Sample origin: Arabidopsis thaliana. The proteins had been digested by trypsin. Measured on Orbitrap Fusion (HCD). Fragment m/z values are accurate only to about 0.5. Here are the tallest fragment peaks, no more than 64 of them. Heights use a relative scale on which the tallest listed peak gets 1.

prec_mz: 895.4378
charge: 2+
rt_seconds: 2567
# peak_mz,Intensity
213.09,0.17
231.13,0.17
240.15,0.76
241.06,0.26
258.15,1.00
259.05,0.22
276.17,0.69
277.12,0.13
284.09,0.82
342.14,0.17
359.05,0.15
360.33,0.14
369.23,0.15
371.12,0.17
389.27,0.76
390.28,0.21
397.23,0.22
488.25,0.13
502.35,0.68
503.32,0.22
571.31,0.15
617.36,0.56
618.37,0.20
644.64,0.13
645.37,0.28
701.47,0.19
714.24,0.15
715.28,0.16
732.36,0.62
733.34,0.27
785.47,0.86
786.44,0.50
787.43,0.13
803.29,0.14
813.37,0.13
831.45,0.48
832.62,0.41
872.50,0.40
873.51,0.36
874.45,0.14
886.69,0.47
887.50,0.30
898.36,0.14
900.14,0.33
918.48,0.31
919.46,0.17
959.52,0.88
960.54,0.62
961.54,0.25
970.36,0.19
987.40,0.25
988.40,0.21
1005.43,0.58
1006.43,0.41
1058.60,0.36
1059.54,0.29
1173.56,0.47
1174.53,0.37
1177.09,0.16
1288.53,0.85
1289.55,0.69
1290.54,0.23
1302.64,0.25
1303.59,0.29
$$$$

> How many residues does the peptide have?
The peptide is 16 residues long.

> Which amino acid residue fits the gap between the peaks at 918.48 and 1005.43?
Spacing 86.95 -> serine (S), residue mass 87.03.

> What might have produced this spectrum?
1. KETEEDVSSPADIIEK - 0.99

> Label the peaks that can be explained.
mz,ion
276.17,y2 +EK
389.27,y3 +I
502.35,y4 +I
617.36,y5 +D
785.47,y7 +PA
872.50,y8 +S
959.52,y9 +S
1058.60,y10 +V
1302.64,y12 +ED
258.15,b2 +KE
488.25,b4 +TE
732.36,b6 +ED
918.48,b8 +VS
1005.43,b9 +S
1288.53,b12 +PAD
701.47,b13^2 +I
240.15,b2-H2O
342.14,b3-NH3
714.24,b6-H2O
715.28,b6-NH3
813.37,b7-H2O
987.40,b9-H2O
831.45,b7 or y15^2
1173.56,y11 or b11
886.69,precursor-H2O^2
390.28,y3 isotope
503.32,y4 isotope
618.37,y5 isotope
733.34,b6 isotope
786.44,y7 isotope
919.46,b8 isotope
960.54,y9 isotope
1006.43,b9 isotope
1059.54,y10 isotope
1289.55,b12 isotope

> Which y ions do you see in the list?
y2, y3, y4, y5, y7, y8, y9, y10 and y12.

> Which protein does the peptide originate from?
Neurofilament protein-like protein (At3g05900, F4J9K9), residues 448 to 463 (not unique: other genes encoding it, 2).

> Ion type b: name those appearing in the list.
b2, b4, b6, b8, b9, b12 and b13.

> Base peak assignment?
m/z 258.15 = b2; the first 2 residues (KE), charge 1+.